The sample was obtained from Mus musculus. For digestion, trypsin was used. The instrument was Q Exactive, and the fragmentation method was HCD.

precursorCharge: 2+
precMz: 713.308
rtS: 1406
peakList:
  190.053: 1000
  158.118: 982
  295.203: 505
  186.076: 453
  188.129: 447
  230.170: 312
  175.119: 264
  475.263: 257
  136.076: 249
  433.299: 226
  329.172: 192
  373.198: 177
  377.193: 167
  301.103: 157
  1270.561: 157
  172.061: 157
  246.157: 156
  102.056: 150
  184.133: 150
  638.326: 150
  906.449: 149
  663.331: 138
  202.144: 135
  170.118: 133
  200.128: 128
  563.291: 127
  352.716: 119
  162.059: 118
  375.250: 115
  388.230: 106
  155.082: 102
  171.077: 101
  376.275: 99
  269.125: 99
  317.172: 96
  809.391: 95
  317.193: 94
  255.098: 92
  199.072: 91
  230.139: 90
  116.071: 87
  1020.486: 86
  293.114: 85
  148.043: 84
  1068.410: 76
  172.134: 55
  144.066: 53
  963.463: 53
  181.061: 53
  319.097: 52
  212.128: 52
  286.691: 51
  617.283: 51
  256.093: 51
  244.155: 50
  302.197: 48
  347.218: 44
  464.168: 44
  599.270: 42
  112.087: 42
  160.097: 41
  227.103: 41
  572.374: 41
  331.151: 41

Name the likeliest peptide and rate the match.
#1 (ac)-M(ox)ESGGPGNYSAAAR - 0.99

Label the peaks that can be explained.
190.053 -> b1; 175.119 -> y1; 475.263 -> y5; 136.076 -> imm Y; 246.157 -> y2; 102.056 -> imm E; 638.326 -> y6; 906.449 -> y9; 162.059 -> a1; 388.230 -> y4; 269.125 -> internal-PGN; 809.391 -> y8; 317.193 -> y3; 255.098 -> b2-CH4SO; 1020.486 -> y11; 963.463 -> y10; 319.097 -> b2; 112.087 -> imm R-NH3

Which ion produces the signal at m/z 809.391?
The peak at m/z 809.391 comes from y8, that is, the last 8 residues (GNYSAAAR), charge 1+.

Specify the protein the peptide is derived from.
Aminopeptidase B (Rnpep, Q8VCT3), residues 1 to 14.

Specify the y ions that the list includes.
y1, y2, y3, y4, y5, y6, y8, y9, y10 and y11.

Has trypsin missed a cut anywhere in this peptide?
There are none.